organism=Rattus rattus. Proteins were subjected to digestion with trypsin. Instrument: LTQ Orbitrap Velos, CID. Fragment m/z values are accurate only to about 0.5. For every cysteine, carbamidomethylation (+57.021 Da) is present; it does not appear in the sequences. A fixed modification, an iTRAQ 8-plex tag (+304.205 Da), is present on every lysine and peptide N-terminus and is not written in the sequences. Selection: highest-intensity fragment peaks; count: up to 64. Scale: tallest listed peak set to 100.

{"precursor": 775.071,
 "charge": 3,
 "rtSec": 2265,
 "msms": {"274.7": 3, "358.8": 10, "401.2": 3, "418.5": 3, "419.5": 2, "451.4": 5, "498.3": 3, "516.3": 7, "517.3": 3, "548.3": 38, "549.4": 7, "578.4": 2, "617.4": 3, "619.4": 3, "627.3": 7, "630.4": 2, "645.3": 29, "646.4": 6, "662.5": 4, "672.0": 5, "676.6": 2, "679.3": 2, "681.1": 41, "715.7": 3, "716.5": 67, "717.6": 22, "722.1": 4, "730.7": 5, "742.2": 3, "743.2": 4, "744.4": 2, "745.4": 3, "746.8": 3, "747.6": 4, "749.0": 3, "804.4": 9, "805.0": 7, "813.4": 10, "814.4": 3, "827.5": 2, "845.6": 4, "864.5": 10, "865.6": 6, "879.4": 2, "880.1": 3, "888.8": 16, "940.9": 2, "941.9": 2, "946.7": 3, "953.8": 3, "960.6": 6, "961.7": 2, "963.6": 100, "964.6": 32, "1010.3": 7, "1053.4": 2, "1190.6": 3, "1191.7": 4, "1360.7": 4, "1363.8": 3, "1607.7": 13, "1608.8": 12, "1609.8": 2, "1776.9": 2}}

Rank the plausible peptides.
  ICTGQVPSSEDEPAPK (very strong, 99%)

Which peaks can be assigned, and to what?
y4(2+)	358.8
b1	418.5
y1	451.4
y2	548.3
y2 iso1	549.4
b2	578.4
y3	619.4
y10-H2O(2+)	672.0
b3	679.3
y10(2+)	681.1
y4	716.5
y4 iso1	717.6
y11(2+)	730.7
b12(2+)	804.4
y5-H2O	827.5
y5	845.6
b5	864.5
b5 iso1	865.6
b14-H2O(2+)	879.4
b14(2+)	888.8
y15(2+)	953.8
y6	960.6
y6 iso1	961.7
b6	963.6
b6 iso1	964.6
y10	1360.7
b10	1363.8
b12	1607.7
b12 iso1	1608.8